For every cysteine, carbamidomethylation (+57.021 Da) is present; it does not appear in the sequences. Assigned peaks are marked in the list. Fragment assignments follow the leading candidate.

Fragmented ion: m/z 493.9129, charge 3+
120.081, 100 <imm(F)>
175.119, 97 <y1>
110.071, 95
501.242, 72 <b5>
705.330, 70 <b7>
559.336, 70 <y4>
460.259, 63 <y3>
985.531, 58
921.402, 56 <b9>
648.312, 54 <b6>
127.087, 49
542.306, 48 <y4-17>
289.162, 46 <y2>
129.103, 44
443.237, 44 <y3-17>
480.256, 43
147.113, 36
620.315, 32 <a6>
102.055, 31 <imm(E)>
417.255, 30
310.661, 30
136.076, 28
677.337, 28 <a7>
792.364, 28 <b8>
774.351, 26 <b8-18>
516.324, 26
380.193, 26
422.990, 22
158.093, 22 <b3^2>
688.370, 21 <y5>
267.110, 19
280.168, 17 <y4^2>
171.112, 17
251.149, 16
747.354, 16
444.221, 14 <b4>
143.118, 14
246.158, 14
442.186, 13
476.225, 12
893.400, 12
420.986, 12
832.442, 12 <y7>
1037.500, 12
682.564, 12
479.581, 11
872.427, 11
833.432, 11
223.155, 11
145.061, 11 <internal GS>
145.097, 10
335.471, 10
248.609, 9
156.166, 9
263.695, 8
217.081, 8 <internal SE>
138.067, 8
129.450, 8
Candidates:
  SRAEGFGSEVK(+43.01)NR [good, 90%]
PTMs: carbamylation on K11
Calculated monoisotopic mass: 1478.7226 Da
Mass error: -3.9 ppm
Intensity explained: 56%
Protein: Glutamyl-tRNA(Gln) amidotransferase subunit A (gatA, Q9HVT8)

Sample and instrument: Taxonomy: Pseudomonas aeruginosa BWHPSA046. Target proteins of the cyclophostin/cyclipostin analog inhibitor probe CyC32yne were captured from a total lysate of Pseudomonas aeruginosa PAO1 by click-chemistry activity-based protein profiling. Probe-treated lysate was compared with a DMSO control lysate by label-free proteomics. Sample conditions: strain: PAO1; material: total cell lysate; extract: streptavidin enrichment of desthiobiotin-clicked proteins. The peptides result from digestion with trypsin. Measurements were performed with Q Exactive Plus as the instrument. Processing: isotope clusters collapsed and converted to charge 1; other peaks left as measured.